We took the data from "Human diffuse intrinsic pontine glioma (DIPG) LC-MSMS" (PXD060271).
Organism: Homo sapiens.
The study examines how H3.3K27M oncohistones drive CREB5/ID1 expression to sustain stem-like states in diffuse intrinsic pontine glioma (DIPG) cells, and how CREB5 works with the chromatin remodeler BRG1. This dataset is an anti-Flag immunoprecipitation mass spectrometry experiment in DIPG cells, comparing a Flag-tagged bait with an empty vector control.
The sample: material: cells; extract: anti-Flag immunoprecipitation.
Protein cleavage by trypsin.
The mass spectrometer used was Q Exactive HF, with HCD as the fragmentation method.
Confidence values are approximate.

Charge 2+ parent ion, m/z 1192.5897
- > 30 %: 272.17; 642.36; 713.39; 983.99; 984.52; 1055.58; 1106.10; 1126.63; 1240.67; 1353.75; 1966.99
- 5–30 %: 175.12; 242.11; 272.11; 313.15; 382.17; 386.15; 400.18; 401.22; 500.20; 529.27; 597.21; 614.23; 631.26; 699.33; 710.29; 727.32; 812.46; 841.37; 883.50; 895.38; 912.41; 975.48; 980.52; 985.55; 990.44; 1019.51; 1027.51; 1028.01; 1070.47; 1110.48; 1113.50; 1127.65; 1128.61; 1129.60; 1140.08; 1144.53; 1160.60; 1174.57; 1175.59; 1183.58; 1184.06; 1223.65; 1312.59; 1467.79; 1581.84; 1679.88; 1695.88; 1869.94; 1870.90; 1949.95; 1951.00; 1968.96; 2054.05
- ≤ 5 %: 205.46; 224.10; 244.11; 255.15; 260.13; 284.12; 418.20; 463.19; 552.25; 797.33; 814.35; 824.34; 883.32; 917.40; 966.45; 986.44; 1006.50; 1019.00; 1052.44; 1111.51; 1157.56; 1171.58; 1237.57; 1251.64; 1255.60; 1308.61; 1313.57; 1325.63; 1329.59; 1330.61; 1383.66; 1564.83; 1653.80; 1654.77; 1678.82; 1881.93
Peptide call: ASTASPC[Propionamide]NNNINAATAVALQEPR, 90%
Monoisotopic mass: 2383.1550 Da
Precursor mass error: +4.1 ppm
Explained intensity: 62%
Bonds covered: 19 of 22
Observed mass: 2383.165 Da
Order not shown by the fragments: A1-T3, A14-T15
Assignments: y12 (1240.67), y6 (713.39), y2 (272.17), y10 (1055.58), y18 (1966.99), y18^2 (983.99), y11 (1126.63), y5 (642.36), y13 (1353.75), y8 (883.50), y7 (812.46), y14 (1467.79), y15 (1581.84), y4 (529.27), y16 (1695.88), y18-NH3^2 (975.48), internal PC[Propionamide]NNNI (727.32), y3 (401.22), y1 (175.12), internal PC[Propionamide] (272.11), y19^2+i (1028.01), internal PC[Propionamide]NN (500.20), b3-H2O (242.11), internal PC[Propionamide]NNN (614.23), y17 (1869.94), y18-NH3 (1949.95), y19^2 (1027.51), internal PC[Propionamide]N (386.15), y12-NH3 (1223.65), precursor-H2O^2 (1183.58), b5-H2O (400.18), b4-H2O (313.15), internal PC[Propionamide]-CO (244.11), y2-NH3 (255.15), b13 (1329.59), y19-NH3^2 (1019.00), b5 (418.20), b3 (260.13)